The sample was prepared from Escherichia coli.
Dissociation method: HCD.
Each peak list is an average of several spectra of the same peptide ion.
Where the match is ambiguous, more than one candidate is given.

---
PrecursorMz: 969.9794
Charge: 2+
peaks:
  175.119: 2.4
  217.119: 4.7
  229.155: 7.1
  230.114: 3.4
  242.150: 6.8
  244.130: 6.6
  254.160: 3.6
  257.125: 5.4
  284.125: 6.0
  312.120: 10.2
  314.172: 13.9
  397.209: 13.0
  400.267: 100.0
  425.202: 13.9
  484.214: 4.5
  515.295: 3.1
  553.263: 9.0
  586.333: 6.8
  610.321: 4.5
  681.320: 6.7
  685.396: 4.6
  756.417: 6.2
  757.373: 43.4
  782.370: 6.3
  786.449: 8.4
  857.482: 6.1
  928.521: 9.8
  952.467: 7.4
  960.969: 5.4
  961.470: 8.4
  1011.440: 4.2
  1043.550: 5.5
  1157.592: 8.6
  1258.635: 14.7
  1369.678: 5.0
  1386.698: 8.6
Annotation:
* 400.267 = y3
* 1258.635 = y12
* 314.172 = int. AEL
* 425.202 = b4
* 397.209 = a4
* 312.120 = b3
* 928.521 = y9
* 553.263 = b5
* 1386.698 = y13
* 1157.592 = y11
* 961.470 = precursor-NH3++
* 786.449 = y7
* 242.150 = int. LQ
* 586.333 = y5
* 681.320 = b6
* 244.130 = int. AAT
* 782.370 = b7
* 857.482 = y8
* 284.125 = a3
* 1043.550 = y10
* 257.125 = int. QQ
* 960.969 = precursor-H2O++
* 1369.678 = y13-NH3
* 685.396 = y6
* 1011.440 = b9
* 254.160 = int. PR
* 230.114 = int. QT
* 515.295 = y4
Rank 1: Q[-17.0265]AELQQTNDAATVADPRK [confident]
Modified residues: cyclisation to pyroglutamate on Q1; Chemical formula: C80H131N25O31; Monoisotopic mass: 1937.9443 Da; Protein match: Ion-translocating oxidoreductase complex subunit C (rsxC, P77611); Position in protein: 539-556; Protein's organism: Escherichia coli; Order not fixed by the main ion series: Q1-E3, P16-K18